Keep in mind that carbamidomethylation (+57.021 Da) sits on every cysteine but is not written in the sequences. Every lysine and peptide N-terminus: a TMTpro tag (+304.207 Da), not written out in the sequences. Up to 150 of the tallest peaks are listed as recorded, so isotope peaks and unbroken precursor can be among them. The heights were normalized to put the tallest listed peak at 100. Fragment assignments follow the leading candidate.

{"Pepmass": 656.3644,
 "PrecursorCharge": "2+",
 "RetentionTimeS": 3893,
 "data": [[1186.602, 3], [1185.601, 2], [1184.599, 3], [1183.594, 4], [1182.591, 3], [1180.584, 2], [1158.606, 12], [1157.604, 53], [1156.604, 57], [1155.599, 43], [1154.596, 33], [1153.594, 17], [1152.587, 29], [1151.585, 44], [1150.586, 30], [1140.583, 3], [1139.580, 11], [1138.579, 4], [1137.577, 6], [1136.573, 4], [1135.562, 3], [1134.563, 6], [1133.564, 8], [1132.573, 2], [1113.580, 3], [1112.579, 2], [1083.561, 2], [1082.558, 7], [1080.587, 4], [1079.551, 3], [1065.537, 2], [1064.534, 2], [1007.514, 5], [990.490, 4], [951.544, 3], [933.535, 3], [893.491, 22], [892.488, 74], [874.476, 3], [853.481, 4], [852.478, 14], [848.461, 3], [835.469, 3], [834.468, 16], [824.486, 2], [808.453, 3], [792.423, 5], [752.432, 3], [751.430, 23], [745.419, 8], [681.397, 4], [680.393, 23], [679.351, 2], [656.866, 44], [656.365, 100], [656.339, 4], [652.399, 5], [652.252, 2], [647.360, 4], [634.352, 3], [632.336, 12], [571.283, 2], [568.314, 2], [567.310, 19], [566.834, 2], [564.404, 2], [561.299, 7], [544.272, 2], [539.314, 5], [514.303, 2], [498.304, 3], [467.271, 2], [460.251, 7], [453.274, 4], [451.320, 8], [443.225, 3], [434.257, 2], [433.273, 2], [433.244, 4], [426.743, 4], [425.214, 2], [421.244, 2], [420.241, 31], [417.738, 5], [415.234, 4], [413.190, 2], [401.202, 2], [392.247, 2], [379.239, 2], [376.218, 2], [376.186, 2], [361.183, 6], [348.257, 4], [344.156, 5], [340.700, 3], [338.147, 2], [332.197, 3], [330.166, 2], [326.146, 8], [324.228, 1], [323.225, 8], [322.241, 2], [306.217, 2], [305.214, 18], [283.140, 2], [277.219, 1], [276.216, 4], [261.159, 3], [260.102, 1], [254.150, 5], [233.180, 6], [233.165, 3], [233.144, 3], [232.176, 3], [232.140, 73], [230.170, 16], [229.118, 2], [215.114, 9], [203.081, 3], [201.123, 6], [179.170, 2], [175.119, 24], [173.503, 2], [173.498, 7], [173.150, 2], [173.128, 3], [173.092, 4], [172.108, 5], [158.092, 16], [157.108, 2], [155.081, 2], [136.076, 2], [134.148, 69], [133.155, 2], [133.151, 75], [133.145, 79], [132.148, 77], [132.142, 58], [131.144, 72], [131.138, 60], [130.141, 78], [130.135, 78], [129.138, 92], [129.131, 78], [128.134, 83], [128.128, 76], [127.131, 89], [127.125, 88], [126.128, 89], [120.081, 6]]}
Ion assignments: 656.365 -> p²⁺, 129.138 -> reporter ion, 127.131 -> reporter ion, 126.128 -> reporter ion, 127.125 -> reporter ion, 128.134 -> reporter ion, 133.145 -> reporter ion, 130.141 -> reporter ion, 130.135 -> reporter ion, 129.131 -> reporter ion, 132.148 -> reporter ion, 128.128 -> reporter ion, 133.151 -> reporter ion, 892.488 -> y8, 232.140 -> y2, 131.144 -> reporter ion, 134.148 -> reporter ion, 131.138 -> reporter ion, 132.142 -> reporter ion, 656.866 -> p²⁺+i, 420.241 -> b1, 175.119 -> y1, 751.430 -> b4, 680.393 -> b3, 893.491 -> y8+i, 567.310 -> b2, 305.214 -> intact tag, 158.092 -> y1-NH3, 834.468 -> b5-H2O, 852.478 -> b5, 632.336 -> y6, 215.114 -> y2-NH3, 745.419 -> y7, 561.299 -> y5, 460.251 -> y4, 120.081 -> F immonium, 361.183 -> y3, 201.123 -> internal-TV, 344.156 -> y3-NH3, 539.314 -> a2, 652.399 -> a3, 173.092 -> internal-AT, 647.360 -> p-H2O²⁺, 853.481 -> b5+i, 1080.587 -> b7, 681.397 -> b3+i, 433.244 -> internal-FLAT, 261.159 -> internal-FL, 233.165 -> internal-FL-CO, 752.432 -> b4+i, 933.535 -> b6-H2O, 951.544 -> b6, 173.128 -> internal-TV-CO, 835.469 -> b5-H2O+i, 332.197 -> internal-FLA, 233.144 -> y2+i, 443.225 -> y4-NH3, 874.476 -> y8-H2O, 157.108 -> y1-H2O, 401.202 -> internal-ATVE, 568.314 -> b2+i, 155.081 -> internal-AT-H2O, 306.217 -> intact tag+i, 229.118 -> internal-VE, 421.244 -> b1+i, 544.272 -> y5-NH3, 133.155 -> reporter ion, 392.247 -> a1, 330.166 -> internal-TVE, 824.486 -> a5
What it could be: {"DFLATVEGR": 0.99}
PTMs: only the fixed ones
Molecular formula: C52[13C]7H95N13[15N]2O18
Monoisotopic mass: 1310.7155 Da
Precursor mass error: -1.0 ppm
Matched intensity: 77%
Protein: G-patch domain and KOW motifs-containing protein (Gpkow, G3V8Z3)
Organism: Rattus norvegicus
Observed mass: 1310.714 Da

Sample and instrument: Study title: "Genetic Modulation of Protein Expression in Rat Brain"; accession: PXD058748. The sample was sourced from Rattus norvegicus. Enzyme used for proteolysis: trypsin. Spectra from Orbitrap Fusion, fragmentation method HCD.